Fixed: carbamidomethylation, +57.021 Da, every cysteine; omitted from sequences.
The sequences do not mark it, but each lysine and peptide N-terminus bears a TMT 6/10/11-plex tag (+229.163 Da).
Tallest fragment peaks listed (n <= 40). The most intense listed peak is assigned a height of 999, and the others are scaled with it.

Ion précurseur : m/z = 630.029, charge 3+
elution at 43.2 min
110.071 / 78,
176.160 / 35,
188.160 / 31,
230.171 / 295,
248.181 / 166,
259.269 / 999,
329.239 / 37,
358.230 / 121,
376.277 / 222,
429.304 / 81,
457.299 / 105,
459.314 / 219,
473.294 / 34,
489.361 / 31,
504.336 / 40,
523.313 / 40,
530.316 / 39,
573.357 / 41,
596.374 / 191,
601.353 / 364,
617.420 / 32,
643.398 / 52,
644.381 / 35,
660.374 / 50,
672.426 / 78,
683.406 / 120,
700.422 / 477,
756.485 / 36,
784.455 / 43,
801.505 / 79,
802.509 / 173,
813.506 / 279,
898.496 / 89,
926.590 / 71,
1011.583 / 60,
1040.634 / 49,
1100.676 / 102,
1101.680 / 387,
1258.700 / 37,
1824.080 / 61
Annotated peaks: 110.071 -> immonium H; 230.171 -> intact tag; 329.239 -> b1; 376.277 -> y1; 459.314 -> y2-64; 473.294 -> b3; 523.313 -> y2; 573.357 -> a4; 596.374 -> y3-64; 601.353 -> b4; 660.374 -> y3; 672.426 -> a5; 683.406 -> y4-64; 700.422 -> b5; 784.455 -> y5-64; 813.506 -> b6; 898.496 -> y6-64; 926.590 -> b7; 1011.583 -> y7-64; 1040.634 -> b8
Proposed peptide: VGSQVIINTSHM[Oxidation]K
Certainty: very strong
Not ruled out: none found
Formula: C76[13C]8H144N20[15N]2O24S
Monoisotopic mass: 1887.0654 Da
Intensity explained: 52%
Bond coverage: 10 of 12
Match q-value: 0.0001
Source protein: Uncharacterized protein YdhK (ydhK, O05503)
Observed mass: 1887.065 Da
Residues the ladder does not order: G2-S3, T9-S10

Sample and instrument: The sample was sourced from Bacillus subtilis PY79. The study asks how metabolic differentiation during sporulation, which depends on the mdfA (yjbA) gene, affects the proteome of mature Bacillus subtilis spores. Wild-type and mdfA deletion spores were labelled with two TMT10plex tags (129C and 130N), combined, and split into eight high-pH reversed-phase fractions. The sample: strain: PY79; material: mature spores; extract: high pH reversed-phase peptide fraction; fraction: 6. Proteins were subjected to digestion with trypsin. Source instrument: Orbitrap Fusion.